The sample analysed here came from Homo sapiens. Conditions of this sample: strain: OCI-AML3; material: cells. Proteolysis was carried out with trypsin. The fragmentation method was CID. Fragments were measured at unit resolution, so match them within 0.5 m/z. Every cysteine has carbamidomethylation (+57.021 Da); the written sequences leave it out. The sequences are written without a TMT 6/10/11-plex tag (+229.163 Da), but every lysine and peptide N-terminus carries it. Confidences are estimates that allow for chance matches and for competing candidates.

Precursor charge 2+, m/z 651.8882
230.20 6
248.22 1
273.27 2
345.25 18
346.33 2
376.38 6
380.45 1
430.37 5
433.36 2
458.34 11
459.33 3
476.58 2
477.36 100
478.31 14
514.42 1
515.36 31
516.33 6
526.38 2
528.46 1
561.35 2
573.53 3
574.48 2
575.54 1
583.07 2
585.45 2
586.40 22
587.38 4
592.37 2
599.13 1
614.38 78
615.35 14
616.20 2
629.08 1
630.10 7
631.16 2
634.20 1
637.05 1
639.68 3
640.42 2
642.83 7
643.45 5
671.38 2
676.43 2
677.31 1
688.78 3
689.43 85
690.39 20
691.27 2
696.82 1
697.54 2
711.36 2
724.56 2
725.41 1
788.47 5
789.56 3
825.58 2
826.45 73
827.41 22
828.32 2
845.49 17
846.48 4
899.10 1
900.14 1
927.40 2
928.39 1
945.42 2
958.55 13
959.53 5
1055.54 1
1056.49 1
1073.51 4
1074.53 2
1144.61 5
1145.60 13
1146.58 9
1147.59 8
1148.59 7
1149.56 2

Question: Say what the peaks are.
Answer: y(1) +K at 376.38, y(2) +T at 477.36, y(3) +D at 592.37, y(4) +P at 689.43, y(5) +V at 788.47, y(6) +G at 845.49, y(7) +L at 958.55, b(1) +D at 345.25, b(2) +L at 458.34, b(3) +G at 515.36, b(4) +V at 614.38, b(6) +PD at 826.45, a(2) at 430.37, a(4) at 586.40, y(2) isotope at 478.31, b(3) isotope at 516.33, b(4) isotope at 615.35, y(4) isotope at 690.39, y(5) isotope at 789.56, b(6) isotope at 827.41, y(6) isotope at 846.48, y(7) isotope at 959.53

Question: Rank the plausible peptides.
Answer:
#1 DLGVPDTK: near certain